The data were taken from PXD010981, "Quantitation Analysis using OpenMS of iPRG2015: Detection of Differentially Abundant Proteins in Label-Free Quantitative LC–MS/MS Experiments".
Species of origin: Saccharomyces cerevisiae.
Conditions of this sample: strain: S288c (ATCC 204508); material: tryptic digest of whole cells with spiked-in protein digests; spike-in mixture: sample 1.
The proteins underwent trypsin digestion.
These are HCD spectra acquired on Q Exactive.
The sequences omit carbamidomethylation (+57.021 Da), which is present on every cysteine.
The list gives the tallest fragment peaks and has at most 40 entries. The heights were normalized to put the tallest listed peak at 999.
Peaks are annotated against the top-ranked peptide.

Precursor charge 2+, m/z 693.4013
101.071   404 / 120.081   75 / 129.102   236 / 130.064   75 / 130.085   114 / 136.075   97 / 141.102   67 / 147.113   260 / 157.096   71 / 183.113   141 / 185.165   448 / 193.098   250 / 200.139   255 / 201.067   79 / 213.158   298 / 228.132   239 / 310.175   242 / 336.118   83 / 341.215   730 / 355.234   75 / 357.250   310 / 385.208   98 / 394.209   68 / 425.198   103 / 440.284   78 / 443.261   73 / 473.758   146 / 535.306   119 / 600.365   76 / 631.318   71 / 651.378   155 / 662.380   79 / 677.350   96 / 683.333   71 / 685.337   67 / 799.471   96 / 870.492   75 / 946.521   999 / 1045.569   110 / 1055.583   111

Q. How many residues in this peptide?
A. The peptide has 13 residues.

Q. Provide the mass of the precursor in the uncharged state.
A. Using (m/z − 1.00728) × 2, the mass is 1384.788 Da.

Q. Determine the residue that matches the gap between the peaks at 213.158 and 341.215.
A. The spacing of 128.057 matches glutamine (Q), whose residue mass is 128.059.

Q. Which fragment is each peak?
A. y1 +K = 147.113; y5 = 535.306; y9 = 946.521; y9(2+) = 473.758; y10 +V = 1045.569; b2 +LV = 213.158; b3 +Q = 341.215; b4 +V = 440.284; b6 +PN = 651.378; y1-H2O = 129.102; y1-NH3 = 130.085; a2 = 185.165; internal VQ-CO = 200.139; internal VQ = 228.132; Q immonium = 101.071

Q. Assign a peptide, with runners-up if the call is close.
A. LVQVPNSISTTVK [99%]

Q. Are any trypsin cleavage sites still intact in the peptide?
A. No missed sites.